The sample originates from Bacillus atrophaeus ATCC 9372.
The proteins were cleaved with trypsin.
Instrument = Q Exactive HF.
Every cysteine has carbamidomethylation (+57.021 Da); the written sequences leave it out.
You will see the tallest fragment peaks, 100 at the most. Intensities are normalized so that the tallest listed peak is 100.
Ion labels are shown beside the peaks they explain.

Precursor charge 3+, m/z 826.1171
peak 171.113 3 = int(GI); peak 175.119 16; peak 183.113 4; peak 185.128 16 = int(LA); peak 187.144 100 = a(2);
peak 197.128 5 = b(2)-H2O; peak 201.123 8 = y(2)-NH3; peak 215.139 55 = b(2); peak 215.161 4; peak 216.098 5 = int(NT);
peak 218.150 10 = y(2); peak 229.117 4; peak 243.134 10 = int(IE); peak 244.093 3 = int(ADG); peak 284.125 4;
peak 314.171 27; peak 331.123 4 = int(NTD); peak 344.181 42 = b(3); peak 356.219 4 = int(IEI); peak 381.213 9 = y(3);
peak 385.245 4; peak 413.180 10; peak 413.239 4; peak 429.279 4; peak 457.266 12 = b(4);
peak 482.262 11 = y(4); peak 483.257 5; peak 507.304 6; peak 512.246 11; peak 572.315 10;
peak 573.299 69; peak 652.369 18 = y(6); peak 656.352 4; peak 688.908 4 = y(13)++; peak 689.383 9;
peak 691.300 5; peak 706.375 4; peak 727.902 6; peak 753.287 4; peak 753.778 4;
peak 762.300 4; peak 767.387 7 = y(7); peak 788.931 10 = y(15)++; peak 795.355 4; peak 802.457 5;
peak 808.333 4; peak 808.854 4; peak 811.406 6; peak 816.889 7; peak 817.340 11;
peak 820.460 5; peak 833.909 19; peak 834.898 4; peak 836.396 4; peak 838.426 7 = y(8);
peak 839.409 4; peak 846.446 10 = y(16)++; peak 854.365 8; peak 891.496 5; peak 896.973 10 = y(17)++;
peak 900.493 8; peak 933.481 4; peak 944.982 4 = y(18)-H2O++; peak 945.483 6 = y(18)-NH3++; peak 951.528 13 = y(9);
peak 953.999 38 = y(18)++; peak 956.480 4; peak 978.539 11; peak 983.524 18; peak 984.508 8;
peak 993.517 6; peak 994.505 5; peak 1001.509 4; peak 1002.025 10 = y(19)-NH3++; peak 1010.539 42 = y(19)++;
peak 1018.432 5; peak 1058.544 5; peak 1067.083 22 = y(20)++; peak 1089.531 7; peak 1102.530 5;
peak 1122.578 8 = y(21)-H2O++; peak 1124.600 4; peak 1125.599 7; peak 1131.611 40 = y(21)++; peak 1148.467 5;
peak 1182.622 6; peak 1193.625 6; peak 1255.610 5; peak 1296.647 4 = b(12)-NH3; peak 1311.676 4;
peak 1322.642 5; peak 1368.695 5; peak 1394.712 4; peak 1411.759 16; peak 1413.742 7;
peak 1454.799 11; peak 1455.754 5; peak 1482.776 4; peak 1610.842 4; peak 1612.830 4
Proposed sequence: TIEILNTDAEGRLVLADGITYAK
Match confidence: near certain
Competing matches: none in contention
Modified residues: none
Chemical formula: C109H182N28O37
Precursor mass error: +3.0 ppm
Bond coverage: 15 of 22
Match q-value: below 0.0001
From protein: Probable cytosol aminopeptidase (pepA, A0ABN3ZFQ5)
Species: Bacillus atrophaeus
Measured neutral mass: 2475.329 Da